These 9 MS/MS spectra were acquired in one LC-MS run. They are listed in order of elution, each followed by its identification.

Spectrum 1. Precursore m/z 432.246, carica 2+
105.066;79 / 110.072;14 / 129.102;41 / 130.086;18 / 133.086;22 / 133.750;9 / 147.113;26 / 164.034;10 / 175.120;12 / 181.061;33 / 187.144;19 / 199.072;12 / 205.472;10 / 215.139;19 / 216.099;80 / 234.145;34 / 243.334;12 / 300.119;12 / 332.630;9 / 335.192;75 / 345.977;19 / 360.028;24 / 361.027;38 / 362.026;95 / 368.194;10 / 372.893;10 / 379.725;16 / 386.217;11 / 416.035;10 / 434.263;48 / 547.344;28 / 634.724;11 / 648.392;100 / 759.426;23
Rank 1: SQTIVTSK (secure, 99%)
Bonds covered: 6 of 7 | Residues the ladder does not order: S1-Q2
Assigned peaks: 129.102 (y(1)-H2O+), 130.086 (y(1)-NH3+), 147.113 (y(1)+), 187.144 (internal-TI-CO), 199.072 (b(2)-NH3+), 215.139 (internal-TI), 216.099 (b(2)+), 234.145 (y(2)+), 300.119 (b(3)-NH3+), 335.192 (y(3)+), 379.725 (y(7)-H2O++), 434.263 (y(4)+), 547.344 (y(5)+), 648.392 (y(6)+), 759.426 (y(7)-NH3+)

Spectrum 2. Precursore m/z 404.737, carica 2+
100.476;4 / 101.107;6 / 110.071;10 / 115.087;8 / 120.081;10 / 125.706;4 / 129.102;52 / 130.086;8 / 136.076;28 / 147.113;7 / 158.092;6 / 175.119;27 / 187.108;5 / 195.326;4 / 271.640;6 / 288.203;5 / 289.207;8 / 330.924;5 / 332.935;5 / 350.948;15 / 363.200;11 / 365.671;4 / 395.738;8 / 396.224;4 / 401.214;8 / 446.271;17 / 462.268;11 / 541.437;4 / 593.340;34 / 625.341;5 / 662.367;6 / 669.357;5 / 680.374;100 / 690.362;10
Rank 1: KSFSALR (secure, 99%)
Bonds covered: 5 of 6 | Residues the ladder does not order: S4-A5
Assigned peaks: 101.107 (a(1)+), 120.081 (immonium F), 158.092 (y(1)-NH3+), 175.119 (y(1)+), 288.203 (y(2)+), 363.200 (b(3)+), 395.738 (precursor-H2O++), 396.224 (precursor-NH3++), 446.271 (y(4)+), 593.340 (y(5)+), 662.367 (y(6)-H2O+), 680.374 (y(6)+)

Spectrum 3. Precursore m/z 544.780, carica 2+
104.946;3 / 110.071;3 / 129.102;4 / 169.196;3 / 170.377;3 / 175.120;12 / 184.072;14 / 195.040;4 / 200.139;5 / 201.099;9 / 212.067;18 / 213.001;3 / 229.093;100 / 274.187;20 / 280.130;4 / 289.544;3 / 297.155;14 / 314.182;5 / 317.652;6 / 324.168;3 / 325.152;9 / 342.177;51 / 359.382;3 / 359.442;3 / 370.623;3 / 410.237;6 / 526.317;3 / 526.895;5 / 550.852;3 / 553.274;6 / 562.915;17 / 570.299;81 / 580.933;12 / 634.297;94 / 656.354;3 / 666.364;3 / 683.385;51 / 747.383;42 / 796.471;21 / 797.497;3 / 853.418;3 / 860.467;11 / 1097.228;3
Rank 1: NNILPNTM(ox)R (secure, 99%)
Bonds covered: 5 of 8 | Residues the ladder does not order: P5-N6, T7-M8
Assigned peaks: 175.120 (y(1)+), 201.099 (a(2)+), 212.067 (b(2)-NH3+), 229.093 (b(2)+), 314.182 (a(3)+), 317.652 (y(5)++), 324.168 (b(3)-H2O+), 325.152 (b(3)-NH3+), 342.177 (b(3)+), 570.299 (y(5)-CH4SO+), 634.297 (y(5)+), 666.364 (b(6)+), 683.385 (y(6)-CH4SO+), 747.383 (y(6)+), 796.471 (y(7)-CH4SO+), 860.467 (y(7)+)

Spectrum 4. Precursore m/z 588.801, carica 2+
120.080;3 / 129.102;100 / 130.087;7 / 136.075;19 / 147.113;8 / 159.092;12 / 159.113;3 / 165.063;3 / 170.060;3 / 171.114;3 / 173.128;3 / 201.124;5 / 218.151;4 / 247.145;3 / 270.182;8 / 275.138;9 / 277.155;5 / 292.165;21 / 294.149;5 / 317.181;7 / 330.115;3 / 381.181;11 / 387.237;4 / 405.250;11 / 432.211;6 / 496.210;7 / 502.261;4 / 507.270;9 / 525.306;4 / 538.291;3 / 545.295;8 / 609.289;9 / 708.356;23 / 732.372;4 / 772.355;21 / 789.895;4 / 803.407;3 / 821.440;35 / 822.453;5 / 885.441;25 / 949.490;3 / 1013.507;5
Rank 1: YKLYLDSM(ox)K (secure, 99%)
Bonds covered: 8 of 8 | Residues the ladder does not order: none
Assigned peaks: 129.102 (y(1)-H2O+), 130.087 (y(1)-NH3+), 136.075 (immonium Y), 147.113 (y(1)+), 275.138 (b(2)-NH3+), 292.165 (b(2)+), 294.149 (y(2)+), 317.181 (y(3)-CH4SO+), 381.181 (y(3)+), 387.237 (b(3)-H2O+), 405.250 (b(3)+), 432.211 (y(4)-CH4SO+), 496.210 (y(4)+), 507.270 (y(8)++), 545.295 (y(5)-CH4SO+), 609.289 (y(5)+), 708.356 (y(6)-CH4SO+), 772.355 (y(6)+), 821.440 (y(7)-CH4SO+), 885.441 (y(7)+)

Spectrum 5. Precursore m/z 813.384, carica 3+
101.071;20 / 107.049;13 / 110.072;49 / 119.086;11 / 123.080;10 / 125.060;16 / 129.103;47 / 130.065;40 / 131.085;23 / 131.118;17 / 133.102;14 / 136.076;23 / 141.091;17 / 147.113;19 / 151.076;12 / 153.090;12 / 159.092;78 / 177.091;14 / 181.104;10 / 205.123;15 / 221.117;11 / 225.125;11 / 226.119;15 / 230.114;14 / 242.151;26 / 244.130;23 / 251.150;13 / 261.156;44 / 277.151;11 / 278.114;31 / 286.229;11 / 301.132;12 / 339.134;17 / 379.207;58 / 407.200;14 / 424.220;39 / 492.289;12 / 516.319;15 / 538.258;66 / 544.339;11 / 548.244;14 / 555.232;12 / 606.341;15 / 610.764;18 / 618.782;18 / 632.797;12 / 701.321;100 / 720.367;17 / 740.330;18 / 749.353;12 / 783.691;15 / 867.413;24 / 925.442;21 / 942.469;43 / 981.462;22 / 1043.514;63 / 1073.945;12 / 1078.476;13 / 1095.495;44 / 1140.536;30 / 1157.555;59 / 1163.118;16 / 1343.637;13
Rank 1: LQHLNNM(ox)NNWNTQIYNYNK (secure, 99%)
Bonds covered: 16 of 18 | Residues the ladder does not order: L1-Q2, Q13-I14
Assigned peaks: 101.071 (immonium Q), 110.072 (immonium H), 129.103 (y(1)-H2O+), 136.076 (immonium Y), 147.113 (y(1)+), 159.092 (immonium W), 181.104 (b(3)-H2O++), 225.125 (b(2)-NH3+), 230.114 (internal-TQ), 242.151 (b(2)+), 244.130 (y(2)-NH3+), 251.150 (internal-HL), 261.156 (y(2)+), 278.114 (internal-YN), 301.132 (internal-NW), 379.207 (b(3)+), 407.200 (y(3)-NH3+), 424.220 (y(3)+), 492.289 (b(4)+), 538.258 (y(4)+), 548.244 (b(9)++), 606.341 (b(5)+), 701.321 (y(5)+), 720.367 (b(6)+), 740.330 (b(12)-NH3++), 867.413 (b(7)+), 925.442 (y(7)-NH3+), 942.469 (y(7)+), 981.462 (b(8)+), 1043.514 (y(8)+), 1078.476 (b(9)-NH3+), 1095.495 (b(9)+), 1140.536 (y(9)-NH3+), 1157.555 (y(9)+), 1343.637 (y(10)+)

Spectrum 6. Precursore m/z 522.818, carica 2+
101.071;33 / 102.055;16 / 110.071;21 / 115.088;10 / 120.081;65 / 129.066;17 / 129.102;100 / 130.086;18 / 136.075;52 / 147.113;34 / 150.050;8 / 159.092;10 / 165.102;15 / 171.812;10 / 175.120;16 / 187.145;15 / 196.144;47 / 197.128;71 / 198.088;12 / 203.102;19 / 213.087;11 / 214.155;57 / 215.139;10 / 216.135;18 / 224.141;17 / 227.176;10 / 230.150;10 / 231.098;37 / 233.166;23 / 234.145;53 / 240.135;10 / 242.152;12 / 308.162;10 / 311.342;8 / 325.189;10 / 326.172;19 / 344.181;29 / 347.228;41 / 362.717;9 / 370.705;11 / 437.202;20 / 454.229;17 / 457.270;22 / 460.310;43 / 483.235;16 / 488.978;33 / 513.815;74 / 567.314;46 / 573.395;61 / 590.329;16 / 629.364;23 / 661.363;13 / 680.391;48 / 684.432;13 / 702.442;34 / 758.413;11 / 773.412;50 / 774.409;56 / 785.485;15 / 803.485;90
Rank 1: QITEILLSK (secure, 99%)
Bonds covered: 7 of 8 | Residues the ladder does not order: Q1-I2
Assigned peaks: 101.071 (a(1)+), 102.055 (immonium E), 129.102 (y(1)-H2O+), 130.086 (y(1)-NH3+), 147.113 (y(1)+), 187.145 (internal-IT-CO), 197.128 (internal-IT-H2O), 203.102 (internal-TE-CO), 213.087 (internal-TE-H2O), 214.155 (a(2)+), 215.139 (internal-IT), 216.135 (y(2)-H2O+), 224.141 (b(2)-H2O+), 227.176 (internal-IL), 231.098 (internal-TE), 234.145 (y(2)+), 242.152 (b(2)+), 325.189 (b(3)-H2O+), 326.172 (b(3)-NH3+), 344.181 (internal-ITE), 347.228 (y(3)+), 454.229 (b(4)-H2O+), 460.310 (y(4)+), 513.815 (precursor-H2O++), 567.314 (b(5)-H2O+), 573.395 (y(5)+), 680.391 (b(6)-H2O+), 684.432 (y(6)-H2O+), 702.442 (y(6)+), 785.485 (y(7)-H2O+), 803.485 (y(7)+)

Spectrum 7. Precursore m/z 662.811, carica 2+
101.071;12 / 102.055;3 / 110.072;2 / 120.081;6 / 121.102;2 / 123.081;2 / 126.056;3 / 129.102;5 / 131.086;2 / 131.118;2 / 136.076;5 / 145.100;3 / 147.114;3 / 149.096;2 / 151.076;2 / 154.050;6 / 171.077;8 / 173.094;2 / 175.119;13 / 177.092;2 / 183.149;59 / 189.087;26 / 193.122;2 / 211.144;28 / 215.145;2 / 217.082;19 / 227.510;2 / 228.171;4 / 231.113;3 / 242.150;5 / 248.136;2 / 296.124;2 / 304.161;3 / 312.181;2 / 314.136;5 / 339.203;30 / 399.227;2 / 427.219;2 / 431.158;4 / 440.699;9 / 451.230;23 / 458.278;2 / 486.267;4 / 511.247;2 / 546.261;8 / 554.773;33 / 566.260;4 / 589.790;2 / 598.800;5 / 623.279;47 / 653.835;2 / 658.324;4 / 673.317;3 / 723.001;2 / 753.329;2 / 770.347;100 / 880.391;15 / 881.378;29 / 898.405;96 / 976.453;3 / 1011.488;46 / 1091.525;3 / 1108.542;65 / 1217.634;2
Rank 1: SEPLQFGDFER (secure, 99%)
Bonds covered: 9 of 10 | Residues the ladder does not order: S1-E2
Assigned peaks: 101.071 (immonium Q), 102.055 (immonium E), 120.081 (immonium F), 175.119 (y(1)+), 183.149 (internal-PL-CO), 189.087 (a(2)+), 211.144 (internal-PL), 217.082 (b(2)+), 242.150 (internal-LQ), 296.124 (b(3)-H2O+), 304.161 (y(2)+), 314.136 (b(3)+), 339.203 (internal-PLQ), 399.227 (a(4)+), 427.219 (b(4)+), 440.699 (y(7)-H2O++), 451.230 (y(3)+), 486.267 (internal-PLQF), 546.261 (y(9)-NH3++), 554.773 (y(9)++), 566.260 (y(4)+), 623.279 (y(5)+), 658.324 (internal-PLQFGD), 770.347 (y(6)+), 880.391 (y(7)-H2O+), 881.378 (y(7)-NH3+), 898.405 (y(7)+), 1011.488 (y(8)+), 1091.525 (y(9)-NH3+), 1108.542 (y(9)+)

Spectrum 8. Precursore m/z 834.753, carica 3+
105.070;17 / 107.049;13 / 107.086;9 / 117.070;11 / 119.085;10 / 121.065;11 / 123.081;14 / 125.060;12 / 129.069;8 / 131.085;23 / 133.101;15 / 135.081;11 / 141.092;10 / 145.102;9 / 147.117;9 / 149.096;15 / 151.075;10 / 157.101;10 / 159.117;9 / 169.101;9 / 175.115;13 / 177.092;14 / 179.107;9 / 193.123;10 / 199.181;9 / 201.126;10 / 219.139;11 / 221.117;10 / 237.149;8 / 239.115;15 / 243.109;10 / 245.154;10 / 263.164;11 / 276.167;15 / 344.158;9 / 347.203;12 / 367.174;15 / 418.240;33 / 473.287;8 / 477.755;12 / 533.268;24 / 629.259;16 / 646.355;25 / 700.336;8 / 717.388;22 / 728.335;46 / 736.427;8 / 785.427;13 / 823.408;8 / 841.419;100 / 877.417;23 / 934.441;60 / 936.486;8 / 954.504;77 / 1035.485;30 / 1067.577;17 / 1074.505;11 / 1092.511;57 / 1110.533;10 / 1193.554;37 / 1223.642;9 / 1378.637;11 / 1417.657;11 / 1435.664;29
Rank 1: THQFDVLIIGGGATGTGC(cam)ALDAATR (secure, 99%)
Bonds covered: 18 of 24 | Residues the ladder does not order: T1-H2, F4-V6, G11-A13, T24-R25
Assigned peaks: 239.115 (b(2)+), 243.109 (internal-GGGA), 276.167 (y(2)+), 347.203 (y(3)+), 367.174 (b(3)+), 418.240 (y(4)+), 477.755 (b(8)++), 533.268 (y(5)+), 646.355 (y(6)+), 700.336 (a(6)+), 717.388 (y(7)+), 728.335 (b(6)+), 823.408 (b(7)-H2O+), 841.419 (b(7)+), 877.417 (y(8)+), 934.441 (y(9)+), 936.486 (b(8)-H2O+), 954.504 (b(8)+), 1035.485 (y(10)+), 1067.577 (b(9)+), 1074.505 (y(11)-H2O+), 1092.511 (y(11)+), 1193.554 (y(12)+), 1378.637 (y(15)+), 1417.657 (y(16)-H2O+), 1435.664 (y(16)+)

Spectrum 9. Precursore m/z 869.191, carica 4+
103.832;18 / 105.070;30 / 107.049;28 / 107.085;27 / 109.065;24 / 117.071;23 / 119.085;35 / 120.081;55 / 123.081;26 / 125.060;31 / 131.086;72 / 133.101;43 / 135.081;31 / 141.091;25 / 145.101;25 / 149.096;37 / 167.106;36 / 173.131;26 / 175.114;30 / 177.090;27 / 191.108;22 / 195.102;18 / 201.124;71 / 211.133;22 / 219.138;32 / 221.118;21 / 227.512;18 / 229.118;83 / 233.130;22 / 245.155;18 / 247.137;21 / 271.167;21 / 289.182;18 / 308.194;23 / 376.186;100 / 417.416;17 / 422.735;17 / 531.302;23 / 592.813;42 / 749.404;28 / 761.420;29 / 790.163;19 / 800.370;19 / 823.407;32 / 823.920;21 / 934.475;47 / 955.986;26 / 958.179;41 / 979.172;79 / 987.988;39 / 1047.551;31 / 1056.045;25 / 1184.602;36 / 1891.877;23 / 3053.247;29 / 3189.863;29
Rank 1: DIFYPPLPENITVESLM(ox)SAGVHLGQSTSLWR (probable, 90%)
Bonds covered: 9 of 30 | Residues the ladder does not order: D1-I2, P5-V13, E14-L16, M17-V21, G24-Q25, S26-R31
Assigned peaks: 120.081 (immonium F), 201.124 (a(2)+), 229.118 (b(2)+), 376.186 (b(3)+), 592.813 (y(10)++), 749.404 (y(6)+), 823.407 (y(15)++), 934.475 (y(8)+), 955.986 (y(18)-CH4SO++), 979.172 (y(27)+++), 987.988 (y(18)++), 1047.551 (y(9)+), 1184.602 (y(10)+)

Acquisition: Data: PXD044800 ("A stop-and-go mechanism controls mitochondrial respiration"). Sample origin: Saccharomyces cerevisiae. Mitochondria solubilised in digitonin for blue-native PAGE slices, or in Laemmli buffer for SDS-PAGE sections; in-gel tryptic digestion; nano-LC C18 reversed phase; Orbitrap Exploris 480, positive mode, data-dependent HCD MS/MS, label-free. Sample conditions: material: mitochondria. Protease: trypsin. Measurements were performed with Orbitrap Exploris 480 as the instrument.